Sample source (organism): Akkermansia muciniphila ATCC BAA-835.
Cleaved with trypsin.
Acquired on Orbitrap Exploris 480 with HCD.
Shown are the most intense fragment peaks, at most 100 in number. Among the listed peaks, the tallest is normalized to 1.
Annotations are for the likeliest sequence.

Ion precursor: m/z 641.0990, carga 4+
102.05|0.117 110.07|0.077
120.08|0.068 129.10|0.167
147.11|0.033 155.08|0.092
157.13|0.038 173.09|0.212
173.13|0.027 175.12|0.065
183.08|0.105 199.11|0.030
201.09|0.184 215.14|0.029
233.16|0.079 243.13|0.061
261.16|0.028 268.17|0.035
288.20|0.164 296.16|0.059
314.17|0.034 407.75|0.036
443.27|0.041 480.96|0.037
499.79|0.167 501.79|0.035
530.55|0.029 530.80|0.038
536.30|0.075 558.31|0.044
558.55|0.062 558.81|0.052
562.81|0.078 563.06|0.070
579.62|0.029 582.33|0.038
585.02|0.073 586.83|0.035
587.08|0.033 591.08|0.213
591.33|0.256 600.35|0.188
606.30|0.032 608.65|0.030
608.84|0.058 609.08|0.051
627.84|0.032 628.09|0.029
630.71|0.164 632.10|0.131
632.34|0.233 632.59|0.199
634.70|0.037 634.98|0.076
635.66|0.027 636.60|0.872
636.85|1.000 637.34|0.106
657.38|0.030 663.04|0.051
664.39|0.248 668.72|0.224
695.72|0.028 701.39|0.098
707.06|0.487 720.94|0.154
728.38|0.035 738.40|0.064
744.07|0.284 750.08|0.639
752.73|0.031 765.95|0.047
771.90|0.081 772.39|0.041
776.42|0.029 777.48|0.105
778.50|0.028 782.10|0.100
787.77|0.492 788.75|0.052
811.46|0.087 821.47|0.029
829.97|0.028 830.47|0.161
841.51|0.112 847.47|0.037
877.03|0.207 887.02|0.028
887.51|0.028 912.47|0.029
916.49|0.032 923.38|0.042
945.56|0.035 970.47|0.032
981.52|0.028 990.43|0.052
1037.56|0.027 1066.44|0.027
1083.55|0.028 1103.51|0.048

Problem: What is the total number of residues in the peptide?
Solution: The peptide has 21 residues.

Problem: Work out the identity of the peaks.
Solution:
  175.12 y1 +R
  288.20 y2 +I
  407.75 y6++
  536.30 y8++ +QE
  600.35 y9++ +K
  664.39 y10++ +K
  443.27 y10+++
  720.94 y11++ +L
  480.96 y11+++
  777.48 y12++ +L
  841.51 y13++ +Q
  877.03 y14++ +A
  585.02 y14+++
  945.56 y15++ +H
  630.71 y15+++
  668.72 y16+++ +N
  707.06 y17+++ +D
  750.08 y18+++ +E
  562.81 y18++++
  787.77 y19+++ +L
  591.08 y19++++
  811.46 y20+++ +A
  201.09 b2 +EA
  314.17 b3 +L
  183.08 b2-H2O
  296.16 b3-H2O
  990.43 b9-H2O
  1103.51 b10-H2O
  102.05 a1
  173.09 a2
  636.60 parent-H2O++++
  636.85 parent-NH3++++
  215.14 int LE-CO
  243.13 int LE
  110.07 Imm-H
  563.06 y18++++ isotope
  591.33 y19++++ isotope

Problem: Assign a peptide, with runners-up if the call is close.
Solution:
  EALEDNHAQLLKKQEQLREIR (confidence 0.99)